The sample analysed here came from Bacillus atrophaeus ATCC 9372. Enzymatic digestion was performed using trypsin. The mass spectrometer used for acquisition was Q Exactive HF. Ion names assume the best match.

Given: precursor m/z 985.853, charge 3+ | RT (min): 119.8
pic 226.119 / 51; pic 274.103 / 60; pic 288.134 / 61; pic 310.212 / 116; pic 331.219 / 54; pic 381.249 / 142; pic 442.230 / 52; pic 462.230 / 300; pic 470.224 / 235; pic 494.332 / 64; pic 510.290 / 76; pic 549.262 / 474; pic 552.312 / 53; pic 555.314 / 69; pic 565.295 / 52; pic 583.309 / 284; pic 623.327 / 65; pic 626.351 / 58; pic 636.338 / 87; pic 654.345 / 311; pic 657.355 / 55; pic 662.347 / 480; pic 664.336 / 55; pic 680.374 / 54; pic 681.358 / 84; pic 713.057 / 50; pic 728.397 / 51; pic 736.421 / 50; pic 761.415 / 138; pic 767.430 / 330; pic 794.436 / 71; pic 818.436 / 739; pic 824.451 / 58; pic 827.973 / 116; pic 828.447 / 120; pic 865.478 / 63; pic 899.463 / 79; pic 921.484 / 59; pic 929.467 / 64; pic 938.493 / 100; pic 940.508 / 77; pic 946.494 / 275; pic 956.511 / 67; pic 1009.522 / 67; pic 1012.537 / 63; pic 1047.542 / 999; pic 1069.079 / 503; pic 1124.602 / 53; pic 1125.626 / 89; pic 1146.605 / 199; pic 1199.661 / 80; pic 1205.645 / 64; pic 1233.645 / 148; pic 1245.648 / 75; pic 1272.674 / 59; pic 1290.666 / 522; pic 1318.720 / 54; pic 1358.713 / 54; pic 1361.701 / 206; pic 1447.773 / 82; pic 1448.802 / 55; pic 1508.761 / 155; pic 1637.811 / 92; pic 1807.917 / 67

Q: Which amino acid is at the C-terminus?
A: R, arginine.

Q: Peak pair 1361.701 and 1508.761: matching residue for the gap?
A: gap=147.060; residue=phenylalanine (F); residue mass=147.068

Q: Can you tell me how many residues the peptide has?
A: Number of residues: 30.

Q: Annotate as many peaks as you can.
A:
y4 462.23
y5 549.26
y6 662.35
y7 761.42
y8 818.44
y9 946.49
y10 1047.54
y11 1146.61
y12 1233.65
y13 1290.67
y14 1361.70
y14²⁺ 681.36
y15 1508.76
y16 1637.81
y18 1807.92
y20²⁺ 1009.52
b3 274.10
b5 470.22
b6 583.31
b7 654.35
b8 767.43
b9 824.45
b10 938.49
b13 1205.65
b15 1447.77
y9-NH3 929.47
b6-H2O 565.30
b7-H2O 636.34
a5 442.23
a6 555.31
a7 626.35
internal PVI 310.21
internal PVIA 381.25
internal PVIAI 494.33
internal PLGLE 510.29
internal PLGLEF 657.36

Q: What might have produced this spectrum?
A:
#1 SGEPVIAIGNPLGLEFAGSVTQGVISGTER	99%

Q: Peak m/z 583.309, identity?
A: The identity of the m/z 583.309 peak is b6: the first 6 residues (SGEPVI), charge 1+.

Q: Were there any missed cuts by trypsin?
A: No site was missed.